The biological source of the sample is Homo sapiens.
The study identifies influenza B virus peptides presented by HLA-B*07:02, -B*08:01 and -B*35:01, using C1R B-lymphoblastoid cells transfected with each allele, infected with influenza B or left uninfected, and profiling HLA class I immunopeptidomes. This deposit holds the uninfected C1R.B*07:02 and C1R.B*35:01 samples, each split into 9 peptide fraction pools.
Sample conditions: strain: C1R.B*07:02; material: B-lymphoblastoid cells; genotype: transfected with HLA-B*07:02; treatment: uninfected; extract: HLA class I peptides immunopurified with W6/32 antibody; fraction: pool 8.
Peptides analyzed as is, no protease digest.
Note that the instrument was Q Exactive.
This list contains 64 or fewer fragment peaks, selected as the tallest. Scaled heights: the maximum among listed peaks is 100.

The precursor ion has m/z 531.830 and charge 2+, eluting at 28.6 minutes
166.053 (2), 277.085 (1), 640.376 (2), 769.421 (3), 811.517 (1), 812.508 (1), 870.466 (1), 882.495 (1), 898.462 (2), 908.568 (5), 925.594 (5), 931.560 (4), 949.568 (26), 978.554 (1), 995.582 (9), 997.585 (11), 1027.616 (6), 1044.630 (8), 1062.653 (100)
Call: HPALRSLRL [probable, 90%]
Calculated monoisotopic mass: 1061.6458 Da | Backbone bonds with an ion: 2 of 8 | Protein match: Catechol O-methyltransferase domain-containing protein 1 (COMTD1, Q86VU5) | Protein positions: 66-74 | Protein's organism: Homo sapiens | Order not shown by the fragments: P2-R8
Fragment ions: 811.517 y7-NH3, 908.568 y8-NH3, 925.594 y8, 931.560 b8, 1062.653 parent